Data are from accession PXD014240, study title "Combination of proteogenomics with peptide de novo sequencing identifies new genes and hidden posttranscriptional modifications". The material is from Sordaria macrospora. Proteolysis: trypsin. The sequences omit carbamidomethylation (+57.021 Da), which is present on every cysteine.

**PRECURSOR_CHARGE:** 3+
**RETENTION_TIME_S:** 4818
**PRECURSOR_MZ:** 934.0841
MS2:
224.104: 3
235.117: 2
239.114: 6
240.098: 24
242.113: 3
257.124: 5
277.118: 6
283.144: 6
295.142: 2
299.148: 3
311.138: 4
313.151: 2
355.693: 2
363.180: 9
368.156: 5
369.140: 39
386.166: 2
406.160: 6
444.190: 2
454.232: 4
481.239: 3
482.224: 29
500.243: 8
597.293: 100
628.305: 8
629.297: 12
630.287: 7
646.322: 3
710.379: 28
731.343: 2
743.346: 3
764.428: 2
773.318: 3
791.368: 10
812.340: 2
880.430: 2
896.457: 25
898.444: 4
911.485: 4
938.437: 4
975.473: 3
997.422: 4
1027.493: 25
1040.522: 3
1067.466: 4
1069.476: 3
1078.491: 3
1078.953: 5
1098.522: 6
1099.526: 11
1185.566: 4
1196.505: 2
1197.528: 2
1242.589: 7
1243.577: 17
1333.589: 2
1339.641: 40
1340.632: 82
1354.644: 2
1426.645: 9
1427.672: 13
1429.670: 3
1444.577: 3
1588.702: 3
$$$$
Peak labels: 235.12 int PH; 239.11 b2-H2O; 240.10 b2-NH3; 242.11 y4-NH3²⁺; 257.12 b2; 277.12 int FE; 283.14 int FY-CO; 299.15 y5²⁺; 311.14 int FY; 313.15 int PGSA; 355.69 y6²⁺; 363.18 y3; 368.16 b3-H2O; 369.14 b3-NH3; 386.17 b3; 406.16 int FEE; 444.19 int PGSAM; 481.24 b4-H2O; 482.22 b4-NH3; 500.24 y4; 597.29 y5; 628.31 b5-H2O; 629.30 b5-NH3; 646.32 b5; 710.38 y6; 791.37 b6-H2O; 896.46 y7; 938.44 b7-H2O; 1027.49 y8; 1098.52 y9; 1185.57 y10; 1197.53 b9-NH3; 1242.59 y11; 1339.64 y12; 1444.58 b11-NH3
Proposed sequence: QQELFYFEECSPGSAMWLPHGMR 99%
Monoisotopic mass: 2799.2244 Da
Precursor error: +2.2 ppm
Source protein: threonine--tRNA ligase (SMACR_03505, A0A8S8ZFC1)
Residues: 328-350
Species: Sordaria macrospora
Observed mass: 2799.230 Da